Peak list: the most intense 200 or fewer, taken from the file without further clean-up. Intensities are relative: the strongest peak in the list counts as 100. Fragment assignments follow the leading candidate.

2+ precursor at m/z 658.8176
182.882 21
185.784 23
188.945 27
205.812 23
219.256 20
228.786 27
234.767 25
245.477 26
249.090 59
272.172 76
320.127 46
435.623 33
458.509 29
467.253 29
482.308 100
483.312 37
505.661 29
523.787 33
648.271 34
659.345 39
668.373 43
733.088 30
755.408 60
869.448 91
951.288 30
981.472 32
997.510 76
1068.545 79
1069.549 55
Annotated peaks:
272.172 y2
482.308 y4
668.373 y6
755.408 y7
869.448 y8
997.510 y9
1068.545 y10
249.090 b2
320.127 b3
483.312 y4 isotope
1069.549 y10 isotope
Sequence: M(ox)TAQNSGEPIPR
Chance of being right: 99%
Cleavages seen: 7 of 11
Source protein: DUF1232 domain-containing protein (CT2220, Q8KAE3)
Protein positions: 135-146
Stretches of unproven order: M1-T2, G7-E8, P9-I10, P11-R12

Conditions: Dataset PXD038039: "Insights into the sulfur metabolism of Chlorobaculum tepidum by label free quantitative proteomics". Sample species: Chlorobaculum tepidum TLS. Sample conditions: material: whole cell lysate; time: 20 hours post incubation. Proteins were subjected to digestion with trypsin. Which fragmentation method? HCD.